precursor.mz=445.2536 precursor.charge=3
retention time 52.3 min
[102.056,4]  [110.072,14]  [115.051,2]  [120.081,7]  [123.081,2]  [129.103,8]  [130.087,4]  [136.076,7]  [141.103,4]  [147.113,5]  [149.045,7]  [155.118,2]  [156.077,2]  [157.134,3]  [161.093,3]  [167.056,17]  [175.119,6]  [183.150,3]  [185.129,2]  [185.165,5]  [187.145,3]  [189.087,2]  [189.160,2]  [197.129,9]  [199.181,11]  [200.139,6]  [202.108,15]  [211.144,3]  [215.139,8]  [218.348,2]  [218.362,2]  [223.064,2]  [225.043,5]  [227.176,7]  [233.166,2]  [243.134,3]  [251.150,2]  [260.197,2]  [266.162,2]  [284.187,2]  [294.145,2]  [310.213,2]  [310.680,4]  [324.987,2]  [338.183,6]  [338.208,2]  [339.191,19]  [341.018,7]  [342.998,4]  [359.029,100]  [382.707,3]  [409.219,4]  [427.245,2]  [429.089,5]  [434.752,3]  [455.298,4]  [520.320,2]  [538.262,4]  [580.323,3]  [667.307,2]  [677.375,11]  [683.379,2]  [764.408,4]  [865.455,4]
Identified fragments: y4^2+ at 339.191, y4 at 677.375, a2 at 215.139, immonium Y at 136.076, y2 at 338.183, y1 at 175.119, a1 at 102.056, y6 at 865.455, y5 at 764.408, y3 at 580.323, b2 at 243.134, y5^2+ at 382.707, b3-H2O at 338.208
Likeliest peptide: ELLLTSPK[GG]YR
Estimated probability: 99%
Alternative assignments: nothing close
Modifications: a diglycine remnant of ubiquitin on K8; Chemical formula: C60H100N16O18; Calculated monoisotopic mass: 1332.7401 Da; Explained intensity: 20%; Cleavages seen: 7 of 9; Protein's organism: Homo sapiens

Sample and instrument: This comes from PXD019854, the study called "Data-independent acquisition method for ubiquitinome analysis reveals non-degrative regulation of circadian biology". Organism: Homo sapiens. Sample conditions: strain: U2OS; material: cells; treatment: MG132 (proteasome inhibitor); dose: 10 µM; time: 4 h; medium: DMEM with 10% fetal bovine serum; extract: diGly (K-ε-GG) antibody enrichment; fraction: pool P2. Protease: trypsin. MS instrument: Q Exactive | fragmentation: HCD.